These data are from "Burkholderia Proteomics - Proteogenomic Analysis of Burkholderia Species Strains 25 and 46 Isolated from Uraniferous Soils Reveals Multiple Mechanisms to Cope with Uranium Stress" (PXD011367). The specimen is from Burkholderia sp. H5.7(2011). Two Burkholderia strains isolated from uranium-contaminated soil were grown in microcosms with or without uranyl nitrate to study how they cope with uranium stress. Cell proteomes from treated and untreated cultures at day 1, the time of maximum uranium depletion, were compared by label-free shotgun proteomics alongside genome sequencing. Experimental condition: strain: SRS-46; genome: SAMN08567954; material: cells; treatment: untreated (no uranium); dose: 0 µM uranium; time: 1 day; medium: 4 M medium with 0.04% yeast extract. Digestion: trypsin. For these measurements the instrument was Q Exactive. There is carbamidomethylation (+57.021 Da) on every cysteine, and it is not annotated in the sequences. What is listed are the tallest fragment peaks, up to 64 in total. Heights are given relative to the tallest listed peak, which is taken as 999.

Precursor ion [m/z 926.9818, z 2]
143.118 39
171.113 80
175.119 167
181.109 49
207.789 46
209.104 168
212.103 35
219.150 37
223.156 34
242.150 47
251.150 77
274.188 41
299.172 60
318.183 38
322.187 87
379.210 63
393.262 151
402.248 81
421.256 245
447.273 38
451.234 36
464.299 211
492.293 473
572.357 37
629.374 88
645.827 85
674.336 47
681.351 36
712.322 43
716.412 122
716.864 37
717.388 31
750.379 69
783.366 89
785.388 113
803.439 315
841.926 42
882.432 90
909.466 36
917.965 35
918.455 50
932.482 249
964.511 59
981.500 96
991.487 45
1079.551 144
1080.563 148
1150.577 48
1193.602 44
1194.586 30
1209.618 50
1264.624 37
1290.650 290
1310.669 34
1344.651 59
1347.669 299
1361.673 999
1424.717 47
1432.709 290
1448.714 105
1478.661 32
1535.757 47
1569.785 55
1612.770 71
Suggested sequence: GILHAPNGETIGLEFER
Probability: 0.99
Competing matches: none close
Mods: none; Formula: C82H129N23O26; Error: +0.6 ppm; Explained intensity: 52%; Bonds covered: 10 of 16; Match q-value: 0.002; Measured neutral mass: 1851.949 Da; Residues the ladder does not order: G1-I2, G8-E9, T10-I11, G12-E14, F15-E16
Peak annotations: 175.119 (y1 +R), 451.234 (y3 +FE), 750.379 (y6 +GLE), 964.511 (y8 +TI), 1150.577 (y10 +GE), 1264.624 (y11 +N), 1361.673 (y12 +P), 1432.709 (y13 +A), 716.864 (y13 2+), 785.388 (y14 2+ +H), 841.926 (y15 2+ +L), 171.113 (b2 +GI), 421.256 (b4 +LH), 492.293 (b5 +A), 1344.651 (y12-NH3), 143.118 (a2), 393.262 (a4), 464.299 (a5), 181.109 (int(HA-CO)), 209.104 (int(HA)), 212.103 (int(PN)), 223.156 (int(LH-CO)), 251.150 (int(LH)), 322.187 (int(LHA))